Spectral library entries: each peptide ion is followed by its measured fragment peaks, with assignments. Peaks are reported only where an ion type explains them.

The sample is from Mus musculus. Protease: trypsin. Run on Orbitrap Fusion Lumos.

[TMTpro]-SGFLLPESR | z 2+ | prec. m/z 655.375
112.087;4 [Imm-R-NH3]
120.080;3 [Imm-F]
158.092;7 [y1-NH3]
175.118;31 [y1]
199.107;6 [internal-PE-CO]
227.102;15 [internal-PE]
244.140;3 [y2-H2O]
245.124;13 [y2-NH3]
262.150;100 [y2]
305.214;13 [whole tag]
314.134;8 [internal-PES]
318.180;6 [internal-GFL]
364.251;4 [a1]
392.246;16 [b1]
449.267;7 [b2]
471.219;41 [y4-NH3]
488.245;39 [y4]
568.341;10 [a3]
584.304;4 [y5-NH3]
596.336;40 [b3]
601.330;9 [y5]
681.424;8 [a4]
709.419;75 [b4]
714.413;10 [y6]
794.508;8 [a5]
822.502;67 [b5]
861.482;5 [y7]
918.501;19 [y8]
1048.597;18 [b7]
Confidence: 99%

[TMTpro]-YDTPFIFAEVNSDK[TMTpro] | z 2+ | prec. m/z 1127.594
305.214;52 [whole tag]
440.283;26 [a1]
451.319;86 [y1]
468.277;30 [b1]
566.349;22 [y2]
583.304;100 [b2]
653.381;31 [y3]
684.351;53 [b3]
767.419;27 [y4]
866.489;21 [y5]
900.481;17 [a5]
928.470;39 [b5]
995.522;19 [y6]
1041.553;35 [b6]
1066.565;24 [y7]
1119.082;20 [p-NH3++]
1213.632;39 [y8]
1570.825;18 [y11]
Confidence: 99%

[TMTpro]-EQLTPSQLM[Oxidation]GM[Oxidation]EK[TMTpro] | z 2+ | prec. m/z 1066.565
305.213;16 [whole tag]
313.149;4 [internal-PSQ]
406.261;8 [a1]
434.256;47 [b1]
451.318;31 [y1]
534.319;10 [a2]
562.314;55 [b2]
580.361;16 [y2]
647.403;16 [a3]
663.398;7 [y3-CH4SO]
675.397;61 [b3]
720.419;22 [y4-CH4SO]
748.450;13 [a4]
758.434;17 [b4-H2O]
776.445;100 [b4]
784.418;14 [y4]
867.453;17 [y5-CH4SO]
931.455;5 [y5]
1044.537;4 [y6]
1060.596;5 [a7]
1070.573;5 [b7-H2O]
1088.589;19 [b7]
1108.594;4 [y7-CH4SO]
1173.672;5 [a8]
1195.625;4 [y8-CH4SO]
1201.671;14 [b8]
1284.706;7 [b9-CH4SO]
1292.680;55 [y9-CH4SO]
1348.701;3 [b9]
1356.679;16 [y9]
1393.726;11 [y10-CH4SO]
1457.729;4 [y10]
1506.814;5 [y11-CH4SO]
1634.865;3 [y12-CH4SO]
Confidence: 99%

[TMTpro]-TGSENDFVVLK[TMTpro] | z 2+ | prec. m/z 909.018
305.214;47 [whole tag]
406.263;26 [b1]
451.319;100 [y1]
463.283;15 [b2]
550.313;15 [b3]
564.404;83 [y2]
663.472;55 [y3]
679.358;27 [b4]
762.541;24 [y4]
793.400;25 [b5]
900.511;19 [p-NH3++]
1027.501;20 [a7]
1055.496;76 [b7]
1154.563;85 [b8]
1253.633;74 [b9]
1366.713;21 [b10]
Confidence: 99%

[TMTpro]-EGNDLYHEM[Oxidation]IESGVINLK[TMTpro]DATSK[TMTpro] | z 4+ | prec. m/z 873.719
110.071;49 [Imm-H]
136.075;19 [Imm-Y]
267.108;11 [internal-HE]
305.213;21 [whole tag]
434.256;11 [b1]
451.318;19 [y1]
538.350;22 [y2]
639.397;26 [y3]
710.434;84 [y4]
720.345;79 [b4]
775.461;7 [internal-NLK[TMTpro]D]
825.460;62 [y5]
833.431;66 [b5]
968.497;17 [a6]
996.490;100 [b6]
1105.556;8 [a7]
1133.550;56 [b7]
1234.597;15 [a8]
1257.762;27 [y6]
1262.592;79 [b8]
1345.629;30 [b9-CH4SO]
1370.844;15 [y7]
1409.626;57 [b9]
1458.711;7 [b10-CH4SO]
1484.886;30 [y8]
1494.714;7 [a10]
1522.711;16 [b10]
1587.757;13 [b11-CH4SO]
1597.971;24 [y9]
1651.751;18 [b11]
1697.037;6 [y10]
1731.803;7 [b13-CH4SO]
1746.421;24 [p++]
1754.058;16 [y11]
1795.807;11 [b13]
1830.873;11 [b14-CH4SO]
1841.090;25 [y12]
1894.872;16 [b14]
1952.119;7 [y13-H2O]
1970.131;23 [y13]
2083.216;15 [y14]
2166.246;11 [y15-CH4SO]
2295.296;10 [y16-CH4SO]
2496.349;11 [y17]
Confidence: 99%

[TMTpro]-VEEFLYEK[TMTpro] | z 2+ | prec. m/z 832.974
120.081;4 [Imm-F]
259.092;6 [internal-EE]
305.214;61 [whole tag]
376.288;40 [a1]
388.150;4 [internal-EEF-H2O]
404.283;82 [b1]
406.160;9 [internal-EEF]
451.320;87 [y1]
505.331;7 [a2]
533.325;51 [b2]
562.352;5 [y2-H2O]
580.362;53 [y2]
634.373;15 [a3]
662.368;75 [b3]
743.426;71 [y3]
781.443;26 [a4]
809.437;100 [b4]
856.510;30 [y4]
894.527;14 [a5]
922.520;89 [b5]
1003.579;20 [y5]
1057.588;8 [a6]
1085.581;34 [b6]
1132.620;17 [y6]
1214.627;27 [b7]
1243.649;4 [y7-H2O]
1261.664;22 [y7]
Confidence: 99%